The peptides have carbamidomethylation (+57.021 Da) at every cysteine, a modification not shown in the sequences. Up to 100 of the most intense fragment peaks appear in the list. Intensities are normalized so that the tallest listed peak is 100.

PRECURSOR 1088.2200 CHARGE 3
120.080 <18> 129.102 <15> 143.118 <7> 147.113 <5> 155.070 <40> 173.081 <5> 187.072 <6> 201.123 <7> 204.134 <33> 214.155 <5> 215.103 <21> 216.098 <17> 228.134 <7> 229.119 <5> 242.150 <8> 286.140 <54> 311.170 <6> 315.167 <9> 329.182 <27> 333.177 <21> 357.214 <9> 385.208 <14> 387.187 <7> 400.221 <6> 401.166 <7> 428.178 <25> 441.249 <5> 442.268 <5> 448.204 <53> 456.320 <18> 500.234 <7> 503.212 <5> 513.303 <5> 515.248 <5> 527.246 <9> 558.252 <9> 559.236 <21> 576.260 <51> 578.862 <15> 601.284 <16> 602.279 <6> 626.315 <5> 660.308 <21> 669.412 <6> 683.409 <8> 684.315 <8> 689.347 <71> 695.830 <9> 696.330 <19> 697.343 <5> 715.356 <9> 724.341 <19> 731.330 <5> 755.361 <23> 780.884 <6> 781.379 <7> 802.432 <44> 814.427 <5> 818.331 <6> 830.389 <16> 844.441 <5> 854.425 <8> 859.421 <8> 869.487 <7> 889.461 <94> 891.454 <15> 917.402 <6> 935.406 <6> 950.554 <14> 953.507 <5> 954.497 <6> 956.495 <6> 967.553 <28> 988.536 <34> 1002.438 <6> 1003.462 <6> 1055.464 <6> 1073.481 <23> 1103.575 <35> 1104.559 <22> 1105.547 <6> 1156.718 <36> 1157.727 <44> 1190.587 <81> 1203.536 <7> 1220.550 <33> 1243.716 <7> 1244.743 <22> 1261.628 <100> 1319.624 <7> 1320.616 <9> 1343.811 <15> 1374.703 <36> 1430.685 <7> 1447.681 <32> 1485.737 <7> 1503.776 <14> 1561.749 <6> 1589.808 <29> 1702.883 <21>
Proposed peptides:
1. VDAVDTTGAGDAFVAGILSQLASDVSLLQDEGK (firm)
Mass error: +4.0 ppm
Share of listed intensity explained: 64%
Cleavages seen: 25 of 32
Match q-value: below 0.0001
Fragment assignments: 147.113: y1, 204.134: y2, 333.177: y3, 448.204: y4, 576.260: y5, 689.347: y6, 802.432: y7, 889.461: y8, 988.536: y9, 1190.587: y11, 1261.628: y12, 1374.703: y13, 1589.808: y15, 1702.883: y16, 215.103: b2, 286.140: b3, 385.208: b4, 500.234: b5, 601.284: b6, 830.389: b9, 1002.438: b11, 1073.481: b12, 1220.550: b13, 1319.624: b14, 1447.681: b16, 129.102: y1-H2O, 315.167: y3-H2O, 558.252: y5-H2O, 559.236: y5-NH3, 1485.737: y14-NH3, 684.315: b7-H2O, 1055.464: b12-H2O, 357.214: a4, 187.072: int. DA, 201.123: int. LS, 214.155: int. QL-CO, 216.098: int. SQ, 228.134: int. VAG, 242.150: int. QL, 311.170: int. LSQ-H2O, 329.182: int. LSQ, 387.187: int. AVDT, 400.221: int. SQLA, 401.166: int. DAVD, 442.268: int. ILSQ, 120.080: imm. F, 1320.616: b14 isotope
Another precursor seems to contribute: IVATLNAGQVPSQDVVEVVVSPPFVFLPLVK, 3+, precursor 1087.96. Ions: 456.320: y4, 683.409: b7, 967.553: b10, 1156.718: y10

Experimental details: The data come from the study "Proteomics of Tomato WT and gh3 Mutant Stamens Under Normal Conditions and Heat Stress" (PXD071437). Sample origin: Solanum lycopersicum. Sample details: strain: Micro-Tom; material: stamens from 10 mm floral buds. Proteolysis: trypsin. The data come from Q Exactive.